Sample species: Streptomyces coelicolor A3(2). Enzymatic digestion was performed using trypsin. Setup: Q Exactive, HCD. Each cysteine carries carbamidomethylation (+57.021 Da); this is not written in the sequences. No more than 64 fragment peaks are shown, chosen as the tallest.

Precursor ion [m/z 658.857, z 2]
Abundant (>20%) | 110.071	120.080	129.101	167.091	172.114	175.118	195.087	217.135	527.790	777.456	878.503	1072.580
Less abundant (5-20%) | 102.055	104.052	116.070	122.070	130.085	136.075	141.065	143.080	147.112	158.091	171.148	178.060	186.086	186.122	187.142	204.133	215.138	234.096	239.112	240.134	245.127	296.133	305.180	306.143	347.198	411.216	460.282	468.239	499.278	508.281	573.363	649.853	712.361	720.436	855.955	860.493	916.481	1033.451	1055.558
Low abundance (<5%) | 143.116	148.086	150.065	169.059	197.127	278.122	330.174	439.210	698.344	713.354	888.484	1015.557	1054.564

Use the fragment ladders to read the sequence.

Since the precursor at m/z 658.857 has charge 2+, its neutral mass is 1315.699 Da.

y series (read from the C-terminus; start 19.018, water plus a proton):
y1 175.118: +156.100 = R
y3 347.198: +172.080 = a gap, perhaps A + T
y4 460.282: +113.084 = L/I
y5 573.363: +113.081 = L/I
y6 720.436: +147.073 = F
y7 777.456: +57.020 = G
y8 878.503: +101.047 = T
y9 1015.557: +137.054 = H
y10 1072.580: +57.023 = G
Difference between MH+ and the last y ion: 244.13 = a gap, perhaps F + P, or L/I + M

From the N-terminus, the b series, with one proton (1.007) as its origin:
b2 245.127: +244.120 = a gap, perhaps F + P, or L/I + M
b4 439.210: +194.083 = a gap, perhaps G + H

Result: [244.120]GHTGFLL[172.080]R, incomplete where a mass is shown. Leu and Ile weigh the same, so both are written L.

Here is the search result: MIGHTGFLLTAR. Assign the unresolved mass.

Gap 244.120 -> MI (244.125)
Gap 172.080 -> TA (172.085)
The peptide's calculated mass is 1315.707 Da.

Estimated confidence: near certain, 99%
Matched peaks:
M immonium 104.052
H immonium 110.071
F immonium 120.080
y1-NH3 158.091
internal-GH-CO 167.091
y1 175.118
internal-LT-CO 187.142
internal-GH 195.087
internal-LT-H2O 197.127
internal-LT 215.138
a2 217.135
internal-HT 239.112
b2 245.127
internal-GHT-H2O 278.122
internal-GHT 296.133
internal-TGF 306.143
y3-NH3 330.174
y3 347.198
a4 411.216
b4 439.210
y4 460.282
y9-H2O 2+ 499.278
y9 2+ 508.281
y10-H2O 2+ 527.790
y5 573.363
parent-H2O 2+ 649.853
y6 720.436
y7 777.456
y8-H2O 860.493
y8 878.503
y9 1015.557
y10-H2O 1054.564
y10-NH3 1055.558
y10 1072.580